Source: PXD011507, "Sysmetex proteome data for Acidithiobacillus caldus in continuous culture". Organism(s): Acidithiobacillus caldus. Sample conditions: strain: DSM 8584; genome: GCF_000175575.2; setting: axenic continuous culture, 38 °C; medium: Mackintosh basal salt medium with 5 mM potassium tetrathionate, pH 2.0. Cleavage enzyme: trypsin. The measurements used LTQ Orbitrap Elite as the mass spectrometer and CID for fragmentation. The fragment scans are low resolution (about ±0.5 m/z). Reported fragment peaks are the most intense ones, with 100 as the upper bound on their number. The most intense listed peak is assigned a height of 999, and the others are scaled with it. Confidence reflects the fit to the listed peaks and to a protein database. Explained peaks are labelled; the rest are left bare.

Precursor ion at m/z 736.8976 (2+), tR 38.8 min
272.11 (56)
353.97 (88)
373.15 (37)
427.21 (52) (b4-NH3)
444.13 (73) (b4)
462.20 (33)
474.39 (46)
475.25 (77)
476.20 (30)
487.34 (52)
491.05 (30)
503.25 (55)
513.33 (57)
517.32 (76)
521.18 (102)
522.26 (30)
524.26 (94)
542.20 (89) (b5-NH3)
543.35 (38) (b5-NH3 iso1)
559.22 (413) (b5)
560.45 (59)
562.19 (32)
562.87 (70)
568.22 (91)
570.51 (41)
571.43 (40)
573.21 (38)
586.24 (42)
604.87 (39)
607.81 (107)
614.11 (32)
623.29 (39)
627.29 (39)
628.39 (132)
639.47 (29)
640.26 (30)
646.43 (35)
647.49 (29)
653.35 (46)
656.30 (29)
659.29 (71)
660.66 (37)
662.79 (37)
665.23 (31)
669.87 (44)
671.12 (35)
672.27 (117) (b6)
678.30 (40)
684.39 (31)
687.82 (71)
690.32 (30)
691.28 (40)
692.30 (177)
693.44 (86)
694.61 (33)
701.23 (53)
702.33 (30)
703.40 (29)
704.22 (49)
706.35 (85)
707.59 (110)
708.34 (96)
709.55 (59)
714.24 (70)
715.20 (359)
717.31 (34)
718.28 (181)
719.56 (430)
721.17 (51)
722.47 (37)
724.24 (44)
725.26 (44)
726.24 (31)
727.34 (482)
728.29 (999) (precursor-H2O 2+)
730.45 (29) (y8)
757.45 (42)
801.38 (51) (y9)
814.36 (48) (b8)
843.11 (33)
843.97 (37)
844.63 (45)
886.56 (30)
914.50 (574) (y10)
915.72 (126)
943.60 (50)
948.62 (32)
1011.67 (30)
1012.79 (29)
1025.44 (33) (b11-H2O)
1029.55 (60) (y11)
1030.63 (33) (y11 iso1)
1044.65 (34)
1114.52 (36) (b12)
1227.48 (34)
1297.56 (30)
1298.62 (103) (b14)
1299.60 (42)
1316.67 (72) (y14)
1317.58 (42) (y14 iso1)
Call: RTGEDLAAGATALAR
Confidence in the match: almost certain, 99%
PTMs: none | Elemental formula: C60H105N21O22 | Bond coverage: 8 of 14 | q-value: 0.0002 | From protein: Molybdopterin molybdenumtransferase (BAE27_00610, A0A1E7YRL6) | Measured neutral mass: 1471.781 Da | Residues whose order the peaks leave open: T2-E4, G9-A12, L13-A14